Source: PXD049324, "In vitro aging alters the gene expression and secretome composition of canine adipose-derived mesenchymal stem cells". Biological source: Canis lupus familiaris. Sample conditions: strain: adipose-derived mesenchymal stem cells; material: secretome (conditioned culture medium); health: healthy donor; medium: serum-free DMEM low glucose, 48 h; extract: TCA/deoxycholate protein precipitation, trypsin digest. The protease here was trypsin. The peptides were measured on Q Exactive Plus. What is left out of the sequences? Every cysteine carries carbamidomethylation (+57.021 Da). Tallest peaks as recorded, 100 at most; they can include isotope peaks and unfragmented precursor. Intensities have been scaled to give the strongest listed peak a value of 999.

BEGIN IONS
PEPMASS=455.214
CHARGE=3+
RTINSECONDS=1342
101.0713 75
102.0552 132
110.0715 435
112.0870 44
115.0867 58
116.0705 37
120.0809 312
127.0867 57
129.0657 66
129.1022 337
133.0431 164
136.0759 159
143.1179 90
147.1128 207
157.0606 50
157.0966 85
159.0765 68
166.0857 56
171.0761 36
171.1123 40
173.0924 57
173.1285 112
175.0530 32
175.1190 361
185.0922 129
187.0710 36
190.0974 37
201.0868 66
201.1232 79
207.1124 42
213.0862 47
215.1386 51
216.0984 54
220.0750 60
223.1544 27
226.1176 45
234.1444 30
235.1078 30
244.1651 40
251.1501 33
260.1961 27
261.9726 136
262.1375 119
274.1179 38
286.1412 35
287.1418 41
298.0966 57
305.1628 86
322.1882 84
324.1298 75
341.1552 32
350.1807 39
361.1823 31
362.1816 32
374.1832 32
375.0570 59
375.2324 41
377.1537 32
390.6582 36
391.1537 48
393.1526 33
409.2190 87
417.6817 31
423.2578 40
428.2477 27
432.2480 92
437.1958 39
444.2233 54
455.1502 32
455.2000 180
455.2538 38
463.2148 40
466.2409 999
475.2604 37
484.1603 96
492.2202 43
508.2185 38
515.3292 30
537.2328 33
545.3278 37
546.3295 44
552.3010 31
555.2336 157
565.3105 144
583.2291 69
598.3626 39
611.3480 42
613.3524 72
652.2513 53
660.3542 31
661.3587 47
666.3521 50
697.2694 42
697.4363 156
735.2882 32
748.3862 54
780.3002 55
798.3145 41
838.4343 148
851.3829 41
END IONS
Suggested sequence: GEHCVNTVGSFR via the M+1 peak (99%)
PTMs: only the fixed ones; Formula: C56H87N19O19S; Calculated monoisotopic mass: 1361.6146 Da; Backbone bonds with an ion: 10 of 11; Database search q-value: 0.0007; Residues the ladder does not order: G1-E2
Marked peaks: imm(E) at 102.0552 | imm(H) at 110.0715 | imm(R-NH3) at 112.0870 | imm(F) at 120.0809 | imm(C(cam)) at 133.0431 | a2 at 159.0765 | y1 at 175.1190 | b2 at 187.0710 | y2-NH3 at 305.1628 | y2 at 322.1882 | b3 at 324.1298 | b7-H2O 2+ at 390.6582 | b7-NH3 2+ at 391.1537 | y3 at 409.2190 | y4 at 466.2409 | b4 at 484.1603 | a5 at 555.2336 | y5 at 565.3105 | b5 at 583.2291 | y6 at 666.3521 | b6 at 697.2694 | b7 at 798.3145